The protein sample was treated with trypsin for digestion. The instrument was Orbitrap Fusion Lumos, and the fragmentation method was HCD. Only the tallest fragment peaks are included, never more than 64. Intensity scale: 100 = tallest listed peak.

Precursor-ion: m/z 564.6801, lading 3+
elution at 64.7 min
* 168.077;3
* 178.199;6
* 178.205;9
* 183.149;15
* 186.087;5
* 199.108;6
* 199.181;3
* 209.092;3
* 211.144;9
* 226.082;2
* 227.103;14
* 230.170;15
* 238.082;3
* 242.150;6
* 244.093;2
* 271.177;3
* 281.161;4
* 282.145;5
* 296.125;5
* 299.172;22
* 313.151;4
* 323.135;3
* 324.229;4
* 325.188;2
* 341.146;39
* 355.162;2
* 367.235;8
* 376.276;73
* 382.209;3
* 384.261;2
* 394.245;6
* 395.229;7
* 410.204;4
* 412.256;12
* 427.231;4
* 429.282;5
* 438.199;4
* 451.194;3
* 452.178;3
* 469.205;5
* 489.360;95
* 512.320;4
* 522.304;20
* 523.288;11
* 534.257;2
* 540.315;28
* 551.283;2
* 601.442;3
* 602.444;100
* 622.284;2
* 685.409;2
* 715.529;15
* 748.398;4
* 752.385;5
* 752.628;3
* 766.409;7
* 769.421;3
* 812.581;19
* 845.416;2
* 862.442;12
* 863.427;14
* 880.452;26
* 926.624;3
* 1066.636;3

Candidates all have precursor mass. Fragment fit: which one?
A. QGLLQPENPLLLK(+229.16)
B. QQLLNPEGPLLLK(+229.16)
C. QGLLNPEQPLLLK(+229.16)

A

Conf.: confident, 99%
Fragment annotation:
168.08: b2-H2O
183.15: internal PL-CO
186.09: b2
199.11: internal PE-CO
209.09: internal PE-H2O
211.14: internal PL
226.08: internal EN-H2O
227.10: internal PE
230.17: cleaved tag
242.15: internal LQ
244.09: internal EN
271.18: a3
281.16: b3-H2O
282.15: b3-NH3
299.17: b3
323.14: internal PEN-H2O
324.23: internal PLL
325.19: internal NPL
341.15: internal PEN
355.16: internal QPE
376.28: y1
384.26: a4
394.25: b4-H2O
395.23: b4-NH3
412.26: b4
438.20: internal PENP
469.21: internal QPEN
489.36: y2
512.32: a5
522.30: b5-H2O
523.29: b5-NH3
540.32: b5
551.28: internal PENPL
602.44: y3
715.53: y4
748.40: b7-H2O
766.41: b7
812.58: y5
862.44: b8-H2O
863.43: b8-NH3
880.45: b8
926.62: y6